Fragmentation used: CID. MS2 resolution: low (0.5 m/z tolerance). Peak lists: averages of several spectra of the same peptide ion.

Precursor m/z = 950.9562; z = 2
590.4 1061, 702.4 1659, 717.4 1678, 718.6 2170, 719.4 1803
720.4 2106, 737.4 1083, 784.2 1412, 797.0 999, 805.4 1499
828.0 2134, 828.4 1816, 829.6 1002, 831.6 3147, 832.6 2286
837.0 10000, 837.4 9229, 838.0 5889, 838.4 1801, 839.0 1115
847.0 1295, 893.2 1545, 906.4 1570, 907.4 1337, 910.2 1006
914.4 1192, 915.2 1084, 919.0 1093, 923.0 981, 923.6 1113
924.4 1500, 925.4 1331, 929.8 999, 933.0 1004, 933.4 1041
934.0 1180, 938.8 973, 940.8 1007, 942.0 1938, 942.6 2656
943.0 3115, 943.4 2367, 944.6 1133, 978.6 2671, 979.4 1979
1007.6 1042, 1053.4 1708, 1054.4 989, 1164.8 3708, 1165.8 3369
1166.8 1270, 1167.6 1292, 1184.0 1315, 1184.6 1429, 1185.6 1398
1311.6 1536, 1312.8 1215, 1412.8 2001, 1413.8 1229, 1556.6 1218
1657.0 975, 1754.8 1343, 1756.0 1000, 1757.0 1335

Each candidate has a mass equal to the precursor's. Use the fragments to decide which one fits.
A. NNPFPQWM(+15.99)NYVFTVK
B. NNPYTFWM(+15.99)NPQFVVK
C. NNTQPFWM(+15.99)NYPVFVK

Chosen: B (NNPYTFWM(+15.99)NPQFVVK). Matching the b and y ions to the spectrum gives 2 for A, 13 for B and 4 for C.

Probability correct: 0.99
Peaks accounted for: b5+ = 590.4, y6+ = 717.4, b6-NH3+ = 720.4, b6+ = 737.4, y7+ = 831.6, y13++ = 837.0, b7-NH3+ = 906.4, b7+ = 923.6, precursor-H2O++ = 942.0, y8+ = 978.6, y8+ isotope = 979.4, b8-NH3+ = 1053.4, b8-NH3+ isotope = 1054.4, y9+ = 1164.8, y9+ isotope = 1165.8, b9-NH3+ = 1167.6, b9+ = 1184.6, y10+ = 1311.6, y11+ = 1412.8, y11+ isotope = 1413.8, b12+ = 1556.6, b14+ = 1754.8, b14+ isotope = 1756.0